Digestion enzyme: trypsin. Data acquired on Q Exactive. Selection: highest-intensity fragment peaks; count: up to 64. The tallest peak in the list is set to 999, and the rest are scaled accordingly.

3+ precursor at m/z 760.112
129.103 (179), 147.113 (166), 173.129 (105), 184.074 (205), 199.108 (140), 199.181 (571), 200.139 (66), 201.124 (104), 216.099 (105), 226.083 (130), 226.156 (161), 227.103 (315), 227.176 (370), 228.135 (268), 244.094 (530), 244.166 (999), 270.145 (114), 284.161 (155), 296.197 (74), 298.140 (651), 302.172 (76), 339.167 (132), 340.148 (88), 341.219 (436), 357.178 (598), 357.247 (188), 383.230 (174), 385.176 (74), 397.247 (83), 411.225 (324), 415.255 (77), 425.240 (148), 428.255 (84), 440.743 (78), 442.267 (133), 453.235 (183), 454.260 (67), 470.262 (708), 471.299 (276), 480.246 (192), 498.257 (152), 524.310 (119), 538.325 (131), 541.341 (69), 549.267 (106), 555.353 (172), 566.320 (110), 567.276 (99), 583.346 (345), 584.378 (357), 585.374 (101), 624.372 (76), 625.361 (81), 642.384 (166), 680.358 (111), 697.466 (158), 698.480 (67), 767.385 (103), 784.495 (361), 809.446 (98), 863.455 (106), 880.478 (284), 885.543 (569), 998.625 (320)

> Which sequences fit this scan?
LLNEIPEALSSLLTSILNLPK - 0.99

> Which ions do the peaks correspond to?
[(129.103, "y1-H2O"), (147.113, "y1"), (173.129, "int. LS-CO"), (199.108, "int. PE-CO"), (199.181, "a2"), (200.139, "int. LN-CO"), (201.124, "int. LS"), (216.099, "int. NE-CO"), (226.083, "int. NE-H2O"), (226.156, "y2-H2O"), (227.103, "int. PE"), (227.176, "b2"), (228.135, "int. LN"), (244.094, "int. NE"), (244.166, "y2"), (284.161, "int. LTS-H2O"), (298.140, "int. PEA"), (302.172, "int. LTS"), (339.167, "int. LNE-H2O"), (341.219, "b3"), (357.178, "int. LNE"), (357.247, "y3"), (411.225, "int. IPEA"), (415.255, "int. SLLT"), (442.267, "a4"), (453.235, "b4-NH3"), (470.262, "b4"), (498.257, "int. PEALS"), (555.353, "a5"), (566.320, "b5-NH3"), (583.346, "b5"), (584.378, "y5"), (697.466, "y6"), (784.495, "y7"), (809.446, "b7"), (863.455, "b8-NH3"), (880.478, "b8"), (885.543, "y8"), (998.625, "y9")]

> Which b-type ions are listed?
b2, b3, b4, b5, b7 and b8.

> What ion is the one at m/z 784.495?
m/z 784.495 is assigned as y7, that is, the last 7 residues (SILNLPK), charge 1+.

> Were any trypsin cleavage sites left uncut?
Zero.

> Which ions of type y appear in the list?
y1, y2, y3, y5, y6, y7, y8 and y9.